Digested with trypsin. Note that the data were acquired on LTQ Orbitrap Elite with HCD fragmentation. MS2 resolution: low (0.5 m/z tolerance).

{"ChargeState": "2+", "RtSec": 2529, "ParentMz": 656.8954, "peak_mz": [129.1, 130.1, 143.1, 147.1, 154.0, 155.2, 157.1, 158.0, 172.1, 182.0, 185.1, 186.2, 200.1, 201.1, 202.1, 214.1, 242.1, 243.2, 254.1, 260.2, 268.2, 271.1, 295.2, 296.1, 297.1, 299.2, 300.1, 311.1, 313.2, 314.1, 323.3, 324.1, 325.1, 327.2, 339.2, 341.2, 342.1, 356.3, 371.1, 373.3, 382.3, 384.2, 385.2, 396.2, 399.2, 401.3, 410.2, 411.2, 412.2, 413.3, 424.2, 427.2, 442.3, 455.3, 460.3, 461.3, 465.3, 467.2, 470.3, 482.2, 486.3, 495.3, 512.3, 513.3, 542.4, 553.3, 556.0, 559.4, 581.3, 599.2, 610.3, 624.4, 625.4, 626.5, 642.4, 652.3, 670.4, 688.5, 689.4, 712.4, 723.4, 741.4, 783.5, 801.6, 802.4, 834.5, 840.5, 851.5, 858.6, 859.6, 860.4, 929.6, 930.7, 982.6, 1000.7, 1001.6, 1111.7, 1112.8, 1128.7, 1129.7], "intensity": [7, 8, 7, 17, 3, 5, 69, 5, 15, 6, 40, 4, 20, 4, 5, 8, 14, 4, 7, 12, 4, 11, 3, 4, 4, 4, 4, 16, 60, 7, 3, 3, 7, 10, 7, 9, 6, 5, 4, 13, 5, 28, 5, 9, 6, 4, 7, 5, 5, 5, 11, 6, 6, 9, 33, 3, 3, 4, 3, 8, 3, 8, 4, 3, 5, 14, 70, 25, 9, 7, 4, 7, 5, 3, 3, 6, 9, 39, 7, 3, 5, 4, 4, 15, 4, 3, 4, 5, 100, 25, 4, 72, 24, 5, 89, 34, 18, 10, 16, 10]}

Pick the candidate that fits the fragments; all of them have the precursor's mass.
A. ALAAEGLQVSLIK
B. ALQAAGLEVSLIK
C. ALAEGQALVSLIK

B
Matching the b and y ions to the spectrum gives 10 for A, 19 for B and 10 for C.

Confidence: almost certain, 99%
Explained peaks:
* 130.1 = y1-NH3
* 147.1 = y1
* 157.1 = a2
* 185.1 = b2
* 260.2 = y2
* 295.2 = b3-H2O
* 313.2 = b3
* 373.3 = y3
* 384.2 = b4
* 385.2 = b4 M+1
* 401.3 = y7^2
* 455.3 = b5
* 460.3 = y4
* 461.3 = y4 M+1
* 495.3 = b6-NH3
* 512.3 = b6
* 542.4 = y5-NH3
* 556.0 = y11-H2O^2
* 559.4 = y5
* 625.4 = b7
* 670.4 = y6-H2O
* 688.5 = y6
* 689.4 = y6 M+1
* 783.5 = y7-H2O
* 801.6 = y7
* 802.4 = y7 M+1
* 840.5 = y8-H2O
* 858.6 = y8
* 859.6 = y8 M+1
* 929.6 = y9
* 930.7 = y9 M+1
* 982.6 = y10-H2O
* 1000.7 = y10
* 1001.6 = y10 M+1
* 1111.7 = y11-NH3
* 1112.8 = y11-NH3 M+1
* 1128.7 = y11
* 1129.7 = y11 M+1